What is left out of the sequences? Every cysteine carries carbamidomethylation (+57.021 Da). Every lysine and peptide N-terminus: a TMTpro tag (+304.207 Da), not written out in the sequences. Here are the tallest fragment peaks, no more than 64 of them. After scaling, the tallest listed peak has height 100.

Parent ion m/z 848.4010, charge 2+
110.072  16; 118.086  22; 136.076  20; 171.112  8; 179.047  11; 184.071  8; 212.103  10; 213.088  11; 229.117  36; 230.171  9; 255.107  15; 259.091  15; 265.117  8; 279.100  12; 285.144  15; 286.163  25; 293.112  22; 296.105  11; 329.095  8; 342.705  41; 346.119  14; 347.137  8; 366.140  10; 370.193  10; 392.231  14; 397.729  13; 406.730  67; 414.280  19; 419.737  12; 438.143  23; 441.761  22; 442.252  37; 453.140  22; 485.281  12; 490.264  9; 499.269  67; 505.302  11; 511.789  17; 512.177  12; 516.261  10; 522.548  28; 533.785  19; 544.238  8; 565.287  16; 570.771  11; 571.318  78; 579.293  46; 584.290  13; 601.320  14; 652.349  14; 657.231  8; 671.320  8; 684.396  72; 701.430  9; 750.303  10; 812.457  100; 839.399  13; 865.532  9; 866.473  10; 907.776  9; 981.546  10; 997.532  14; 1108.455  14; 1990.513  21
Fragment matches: H immonium = 110.072, y(1) = 118.086, Y immonium = 136.076, y(2)-H2O = 229.117, int(EE) = 259.091, int(YE-CO) = 265.117, int(YE) = 293.112, int(ANC) = 346.119, a(1) = 414.280, int(NCY) = 438.143, b(5)++ = 442.252, int(CYE) = 453.140, b(6)-H2O++ = 490.264, b(6)++ = 499.269, b(7)-NH3++ = 570.771, b(2) = 571.318, b(7)++ = 579.293, b(3) = 684.396, b(4) = 812.457, precursor-H2O++ = 839.399, b(5)-NH3 = 866.473, b(6) = 997.532, y(9)-NH3 = 1108.455
Rank 1: HELQANCYEEV (confidence 99%)
Modified residues: only the fixed ones
Elemental formula: C66[13C]7H111N17[15N]2O25S
Monoisotopic mass: 1694.7895 Da
Share of listed intensity explained: 53%
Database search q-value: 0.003
From protein: Cofilin-1 (CFL1, P23528)
Protein positions: 133-143
Taxon: Homo sapiens
Observed mass: 1694.787 Da
Cleavage: one end was not made by the enzyme

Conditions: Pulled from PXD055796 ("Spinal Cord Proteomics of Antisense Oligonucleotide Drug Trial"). This sample is of Homo sapiens origin. Sample details: run type: fraction series; material: spinal cord tissue; extract: high-pH reversed-phase peptide fraction; fraction: 28. The protein sample was treated with trypsin for digestion. Acquired on Orbitrap Astral with HCD.